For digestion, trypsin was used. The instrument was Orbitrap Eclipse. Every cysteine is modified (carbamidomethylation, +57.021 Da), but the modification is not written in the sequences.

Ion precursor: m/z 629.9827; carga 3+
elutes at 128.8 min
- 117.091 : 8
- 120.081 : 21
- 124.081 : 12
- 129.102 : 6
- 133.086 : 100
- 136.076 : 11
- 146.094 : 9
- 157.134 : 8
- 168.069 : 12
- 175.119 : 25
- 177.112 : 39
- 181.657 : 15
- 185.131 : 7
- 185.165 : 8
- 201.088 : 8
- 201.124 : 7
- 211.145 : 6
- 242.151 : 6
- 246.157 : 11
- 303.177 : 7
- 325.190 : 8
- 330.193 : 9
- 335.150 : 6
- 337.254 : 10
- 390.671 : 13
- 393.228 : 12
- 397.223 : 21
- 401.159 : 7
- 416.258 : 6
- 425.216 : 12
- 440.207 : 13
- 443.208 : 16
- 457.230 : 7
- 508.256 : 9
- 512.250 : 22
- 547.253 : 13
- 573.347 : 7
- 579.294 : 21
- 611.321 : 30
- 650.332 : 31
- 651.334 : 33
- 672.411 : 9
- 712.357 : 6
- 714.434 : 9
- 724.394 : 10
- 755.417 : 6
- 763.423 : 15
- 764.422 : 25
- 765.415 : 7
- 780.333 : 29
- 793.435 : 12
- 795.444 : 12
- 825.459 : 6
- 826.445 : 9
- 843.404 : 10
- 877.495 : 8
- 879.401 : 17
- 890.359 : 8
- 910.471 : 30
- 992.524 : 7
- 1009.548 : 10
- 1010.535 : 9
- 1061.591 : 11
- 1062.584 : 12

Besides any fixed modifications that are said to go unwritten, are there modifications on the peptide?
No modification to report.

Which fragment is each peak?
175.12 = y1 +R; 425.22 = y3 +YS; 512.25 = y4 +S; 611.32 = y5 +V; 724.39 = y6 +L; 795.44 = y7 +A; 910.47 = y8 +D; 1009.55 = y9 +V; 780.33 = b8; 390.67 = b8++; 879.40 = b9 +V; 440.21 = b9++; 547.25 = b11++ +VD; 992.52 = y9-NH3; 136.08 = imm(Y)

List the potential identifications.
AAGHDAEQVVDALVSYSR (0.90)
Probably mixed in: AGSTGGPLIAPSILAADFAR (3+, m/z 629.01): 246.16 = y2; 393.23 = y3; 508.26 = y4; 579.29 = y5; 650.33 = y6